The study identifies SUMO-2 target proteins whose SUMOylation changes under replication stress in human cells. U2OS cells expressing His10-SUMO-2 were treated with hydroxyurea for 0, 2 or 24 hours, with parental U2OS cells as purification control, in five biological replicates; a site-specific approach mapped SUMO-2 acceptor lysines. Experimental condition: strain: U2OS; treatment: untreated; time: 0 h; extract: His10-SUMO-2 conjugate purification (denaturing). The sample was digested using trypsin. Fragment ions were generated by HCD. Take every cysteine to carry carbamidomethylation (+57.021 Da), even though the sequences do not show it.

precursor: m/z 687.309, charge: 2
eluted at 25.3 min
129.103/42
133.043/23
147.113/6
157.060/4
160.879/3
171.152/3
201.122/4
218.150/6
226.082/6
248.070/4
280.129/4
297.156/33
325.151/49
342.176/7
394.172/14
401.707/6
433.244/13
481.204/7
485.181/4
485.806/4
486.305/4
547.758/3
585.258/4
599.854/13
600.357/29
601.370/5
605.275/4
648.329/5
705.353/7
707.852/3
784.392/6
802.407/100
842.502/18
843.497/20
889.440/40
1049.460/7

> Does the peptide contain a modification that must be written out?
Yes. Modification list: cyclisation to pyroglutamate on the N-terminus.

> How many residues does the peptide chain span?
The peptide has 14 residues.

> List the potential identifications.
#1 (pyro)-QNVCSPGSQSGAAK | 99%

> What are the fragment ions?
y9 (802.41), b3 (325.15), y1-H2O (129.10), y10 (889.44), a3 (297.16), imm C(cam) (133.04), y5 (433.24), y8 (705.35), y11 (1049.46), y9-H2O (784.39), y9^2 (401.71), y1 (147.11), y2 (218.15), b2 (226.08), y7 (648.33), internal CS (248.07), b4 (485.18), y2-NH3 (201.12)

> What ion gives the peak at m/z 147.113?
mz=147.113; ion=y1; description=the last residue (K), charge 1+

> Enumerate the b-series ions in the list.
b2, b3 and b4.